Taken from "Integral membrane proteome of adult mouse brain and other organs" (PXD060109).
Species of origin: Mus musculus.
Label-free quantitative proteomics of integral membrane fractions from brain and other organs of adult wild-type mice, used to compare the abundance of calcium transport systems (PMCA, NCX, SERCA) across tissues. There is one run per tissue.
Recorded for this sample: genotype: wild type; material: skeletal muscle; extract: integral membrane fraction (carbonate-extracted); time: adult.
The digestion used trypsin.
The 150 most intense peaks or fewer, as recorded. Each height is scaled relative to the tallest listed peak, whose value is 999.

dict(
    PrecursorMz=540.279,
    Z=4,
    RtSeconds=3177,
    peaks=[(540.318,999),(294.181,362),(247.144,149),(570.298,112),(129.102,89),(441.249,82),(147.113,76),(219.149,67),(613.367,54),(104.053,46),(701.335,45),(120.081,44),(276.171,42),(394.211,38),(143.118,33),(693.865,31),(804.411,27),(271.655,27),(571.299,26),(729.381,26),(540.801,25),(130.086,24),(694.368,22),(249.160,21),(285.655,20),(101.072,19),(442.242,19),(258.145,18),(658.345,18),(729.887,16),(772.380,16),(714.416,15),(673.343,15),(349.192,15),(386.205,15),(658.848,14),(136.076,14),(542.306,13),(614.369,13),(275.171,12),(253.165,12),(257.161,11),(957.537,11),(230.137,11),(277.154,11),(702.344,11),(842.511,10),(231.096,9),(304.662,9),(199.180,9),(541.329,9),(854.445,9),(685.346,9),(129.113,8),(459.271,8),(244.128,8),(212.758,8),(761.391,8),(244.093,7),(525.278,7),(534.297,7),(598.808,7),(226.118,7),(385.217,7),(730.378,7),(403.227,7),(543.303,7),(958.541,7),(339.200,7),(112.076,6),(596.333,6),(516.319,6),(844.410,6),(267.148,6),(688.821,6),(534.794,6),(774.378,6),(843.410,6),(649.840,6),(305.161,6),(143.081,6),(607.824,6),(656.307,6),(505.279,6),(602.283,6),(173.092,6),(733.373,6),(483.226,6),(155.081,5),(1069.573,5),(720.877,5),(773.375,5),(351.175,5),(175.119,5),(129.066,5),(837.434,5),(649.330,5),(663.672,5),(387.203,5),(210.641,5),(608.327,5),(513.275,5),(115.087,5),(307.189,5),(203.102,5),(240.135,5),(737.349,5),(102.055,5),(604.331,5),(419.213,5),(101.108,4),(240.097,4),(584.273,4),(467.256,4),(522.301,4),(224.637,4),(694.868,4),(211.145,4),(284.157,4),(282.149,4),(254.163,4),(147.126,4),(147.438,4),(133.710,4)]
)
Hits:
* [+57.0215]-IRDQMAATEQDKTPLQQK | uncertain, 45%
* IRD[+57.0215]QMAATEQDKTPLQQK | outside chance, 25%
Observed mass: 2157.087 Da
Ion assignments, assuming the first: y1+ +K at 147.113, y2+ +Q at 275.171, y3+ +Q at 403.227, y4+ +L at 516.319, y5+ +P at 613.367, y5++ at 307.189, y6+ +T at 714.416, y7+ +K at 842.511, y8+ +D at 957.537, y9++ +Q at 543.303, y10++ +E at 607.824, y11++ +T at 658.345, y12++ +A at 693.865, y13++ +A at 729.381, b3+ +[+57.0215]-IRD at 442.242, b4+ +Q at 570.298, b4++ at 285.655, b5+ +M at 701.335, b5++ at 351.175, b6+ +A at 772.380, b7+ +A at 843.410, y1-H2O+ at 129.102, y1-NH3+ at 130.086, y2-H2O+ at 257.161, y2-NH3+ at 258.145, y3-H2O+ at 385.217, y3-NH3+ at 386.205, y5-NH3+ at 596.333, y6-NH3++ at 349.192, y9-H2O++ at 534.297, y10-H2O++ at 598.808, y11-H2O++ at 649.330, y11-NH3++ at 649.840, y12-NH3++ at 685.346, y13-NH3++ at 720.877, a1+ at 143.118, a4+ at 542.306, a5+ at 673.343, int AAT-H2O at 226.118, int AAT at 244.128, int PLQ at 339.200, imm. Q at 101.072, imm. K at 101.108, imm. E at 102.055, imm. M at 104.053, imm. R at 129.113, y9-H2O++ M+1 at 534.794, b4+ M+1 at 571.299, y10++ M+1 at 608.327, y5+ M+1 at 614.369, y11++ M+1 at 658.848, y12++ M+1 at 694.368, y12++ M+2 at 694.868, b5+ M+1 at 702.344, y13++ M+1 at 729.887, b7+ M+1 at 844.410, y8+ M+1 at 958.541